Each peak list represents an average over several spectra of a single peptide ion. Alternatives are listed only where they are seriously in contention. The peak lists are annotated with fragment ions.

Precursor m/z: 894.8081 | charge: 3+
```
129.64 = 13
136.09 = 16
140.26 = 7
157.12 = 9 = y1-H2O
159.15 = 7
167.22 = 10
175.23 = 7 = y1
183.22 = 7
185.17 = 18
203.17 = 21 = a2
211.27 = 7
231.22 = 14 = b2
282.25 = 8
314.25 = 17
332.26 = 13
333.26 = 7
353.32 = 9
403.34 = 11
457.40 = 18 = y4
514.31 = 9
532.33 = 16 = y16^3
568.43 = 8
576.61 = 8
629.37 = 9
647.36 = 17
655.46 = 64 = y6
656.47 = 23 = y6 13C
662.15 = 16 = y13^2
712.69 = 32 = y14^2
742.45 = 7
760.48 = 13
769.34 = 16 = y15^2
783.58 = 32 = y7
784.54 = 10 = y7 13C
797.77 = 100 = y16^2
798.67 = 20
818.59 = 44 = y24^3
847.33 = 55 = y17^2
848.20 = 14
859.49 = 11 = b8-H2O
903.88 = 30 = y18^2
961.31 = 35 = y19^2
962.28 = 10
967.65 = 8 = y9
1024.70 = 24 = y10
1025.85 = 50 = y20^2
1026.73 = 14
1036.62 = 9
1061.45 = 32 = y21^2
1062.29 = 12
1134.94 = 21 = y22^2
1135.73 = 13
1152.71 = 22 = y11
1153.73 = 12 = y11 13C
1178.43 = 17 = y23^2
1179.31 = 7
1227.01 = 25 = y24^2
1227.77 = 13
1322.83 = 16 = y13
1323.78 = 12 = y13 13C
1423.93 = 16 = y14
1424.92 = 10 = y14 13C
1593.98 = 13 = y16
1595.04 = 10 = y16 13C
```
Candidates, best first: {"TEPSFAEDLVGITGIQGAIKPTPANR": 0.99}
PTMs: none | Elemental formula: C118H192N32O39 | Explained intensity: 72% | Cleavages seen: 19 of 25 | Stretches of unproven order: T1-E2, G14-I15, A18-I19, P21-T22, P23-N25

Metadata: The sample was sourced from Zea mays. These are HCD spectra. Fragment tolerance: 0.5 m/z.